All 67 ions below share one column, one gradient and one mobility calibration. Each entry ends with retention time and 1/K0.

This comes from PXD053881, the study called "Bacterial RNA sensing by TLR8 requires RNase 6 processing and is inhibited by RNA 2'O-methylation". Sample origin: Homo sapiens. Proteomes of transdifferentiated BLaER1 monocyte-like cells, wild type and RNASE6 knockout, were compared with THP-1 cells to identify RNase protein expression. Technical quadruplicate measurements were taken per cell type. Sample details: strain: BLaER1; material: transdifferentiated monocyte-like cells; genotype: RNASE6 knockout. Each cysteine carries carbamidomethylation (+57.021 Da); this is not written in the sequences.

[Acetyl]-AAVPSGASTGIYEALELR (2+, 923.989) RT 80.4 min; 1/K0 = 1.129
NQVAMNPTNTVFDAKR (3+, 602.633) RT 40.6 min; 1/K0 = 0.855
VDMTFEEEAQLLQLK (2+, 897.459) RT 84.0 min; 1/K0 = 1.141
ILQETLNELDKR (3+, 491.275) RT 47.1 min; 1/K0 = 0.772
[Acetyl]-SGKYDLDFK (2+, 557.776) RT 39.1 min; 1/K0 = 0.893
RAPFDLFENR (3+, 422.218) RT 59.1 min; 1/K0 = 0.731
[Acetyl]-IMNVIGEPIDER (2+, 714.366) RT 77.9 min; 1/K0 = 0.992
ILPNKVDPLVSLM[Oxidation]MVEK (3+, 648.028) RT 78.4 min; 1/K0 = 0.854
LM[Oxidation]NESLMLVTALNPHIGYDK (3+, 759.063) RT 79.8 min; 1/K0 = 1.040
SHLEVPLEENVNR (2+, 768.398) RT 38.8 min; 1/K0 = 1.016
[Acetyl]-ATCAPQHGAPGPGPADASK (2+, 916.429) RT 12.2 min; 1/K0 = 1.141
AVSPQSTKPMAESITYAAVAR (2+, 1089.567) RT 51.1 min; 1/K0 = 1.249
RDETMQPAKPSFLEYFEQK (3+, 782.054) RT 69.7 min; 1/K0 = 0.942
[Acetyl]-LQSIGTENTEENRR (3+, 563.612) RT 20.5 min; 1/K0 = 0.862
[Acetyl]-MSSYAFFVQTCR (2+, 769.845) RT 78.0 min; 1/K0 = 1.025
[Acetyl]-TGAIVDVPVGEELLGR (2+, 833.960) RT 84.7 min; 1/K0 = 1.066
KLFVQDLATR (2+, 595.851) RT 41.3 min; 1/K0 = 0.914
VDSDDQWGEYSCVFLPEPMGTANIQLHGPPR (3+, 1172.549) RT 85.1 min; 1/K0 = 1.078
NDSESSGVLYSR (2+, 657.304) RT 20.0 min; 1/K0 = 0.924
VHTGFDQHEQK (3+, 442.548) RT 4.8 min; 1/K0 = 0.749
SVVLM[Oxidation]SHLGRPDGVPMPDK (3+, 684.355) RT 45.6 min; 1/K0 = 0.890
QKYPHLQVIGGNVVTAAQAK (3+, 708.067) RT 47.2 min; 1/K0 = 0.895
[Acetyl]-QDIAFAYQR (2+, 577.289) RT 47.9 min; 1/K0 = 0.899
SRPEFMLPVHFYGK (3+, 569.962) RT 65.9 min; 1/K0 = 0.877
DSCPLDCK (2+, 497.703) RT 11.5 min; 1/K0 = 0.808
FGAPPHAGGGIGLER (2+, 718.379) RT 34.3 min; 1/K0 = 0.985
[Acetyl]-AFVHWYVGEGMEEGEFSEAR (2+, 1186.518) RT 80.4 min; 1/K0 = 1.266
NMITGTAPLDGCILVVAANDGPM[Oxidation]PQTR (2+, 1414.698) RT 82.7 min; 1/K0 = 1.387
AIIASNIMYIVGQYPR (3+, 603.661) RT 85.8 min; 1/K0 = 0.874
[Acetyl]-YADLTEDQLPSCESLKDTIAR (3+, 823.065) RT 74.4 min; 1/K0 = 0.961
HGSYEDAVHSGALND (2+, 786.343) RT 23.8 min; 1/K0 = 1.002
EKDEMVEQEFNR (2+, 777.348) RT 26.3 min; 1/K0 = 0.994
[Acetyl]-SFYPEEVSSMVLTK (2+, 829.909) RT 84.1 min; 1/K0 = 1.035
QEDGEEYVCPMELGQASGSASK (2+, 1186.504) RT 56.9 min; 1/K0 = 1.228
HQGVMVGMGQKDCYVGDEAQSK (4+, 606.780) RT 17.9 min; 1/K0 = 0.882
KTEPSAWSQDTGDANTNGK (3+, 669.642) RT 14.4 min; 1/K0 = 0.844
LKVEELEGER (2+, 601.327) RT 25.5 min; 1/K0 = 0.912
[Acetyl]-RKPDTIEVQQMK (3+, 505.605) RT 19.9 min; 1/K0 = 0.813
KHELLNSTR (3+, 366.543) RT 2.9 min; 1/K0 = 0.729
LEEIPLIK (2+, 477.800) RT 58.6 min; 1/K0 = 0.836
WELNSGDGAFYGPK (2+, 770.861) RT 62.6 min; 1/K0 = 1.005
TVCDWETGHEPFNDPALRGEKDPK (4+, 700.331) RT 46.1 min; 1/K0 = 0.947
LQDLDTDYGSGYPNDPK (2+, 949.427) RT 44.7 min; 1/K0 = 1.103
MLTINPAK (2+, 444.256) RT 28.4 min; 1/K0 = 0.808
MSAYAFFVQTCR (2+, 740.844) RT 71.5 min; 1/K0 = 1.017
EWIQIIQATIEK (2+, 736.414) RT 85.9 min; 1/K0 = 1.019
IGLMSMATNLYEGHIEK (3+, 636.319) RT 76.8 min; 1/K0 = 0.879
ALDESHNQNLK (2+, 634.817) RT 7.2 min; 1/K0 = 0.946
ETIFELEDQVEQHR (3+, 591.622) RT 67.7 min; 1/K0 = 0.838
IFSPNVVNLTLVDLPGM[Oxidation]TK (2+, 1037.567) RT 86.8 min; 1/K0 = 1.197
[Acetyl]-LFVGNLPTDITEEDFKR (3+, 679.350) RT 85.2 min; 1/K0 = 0.912
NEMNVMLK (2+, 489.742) RT 32.6 min; 1/K0 = 0.846
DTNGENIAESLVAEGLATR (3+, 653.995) RT 84.8 min; 1/K0 = 0.937
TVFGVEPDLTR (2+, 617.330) RT 58.0 min; 1/K0 = 0.914
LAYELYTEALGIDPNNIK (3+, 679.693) RT 84.6 min; 1/K0 = 0.959
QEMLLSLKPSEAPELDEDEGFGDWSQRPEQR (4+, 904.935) RT 77.7 min; 1/K0 = 1.026
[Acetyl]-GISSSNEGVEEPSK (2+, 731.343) RT 22.1 min; 1/K0 = 1.012
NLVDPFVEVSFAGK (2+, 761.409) RT 82.9 min; 1/K0 = 1.029
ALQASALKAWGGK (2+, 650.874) RT 38.8 min; 1/K0 = 0.990
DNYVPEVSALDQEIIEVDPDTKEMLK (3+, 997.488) RT 87.2 min; 1/K0 = 1.010
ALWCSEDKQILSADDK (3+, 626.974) RT 51.2 min; 1/K0 = 0.857
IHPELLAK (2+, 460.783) RT 19.8 min; 1/K0 = 0.865
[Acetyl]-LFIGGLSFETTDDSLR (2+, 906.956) RT 92.5 min; 1/K0 = 1.114
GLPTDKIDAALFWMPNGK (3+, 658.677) RT 83.7 min; 1/K0 = 0.847
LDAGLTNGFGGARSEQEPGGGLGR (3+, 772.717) RT 78.0 min; 1/K0 = 0.933
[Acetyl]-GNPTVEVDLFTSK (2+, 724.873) RT 70.4 min; 1/K0 = 0.999
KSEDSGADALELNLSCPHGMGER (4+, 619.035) RT 50.7 min; 1/K0 = 0.875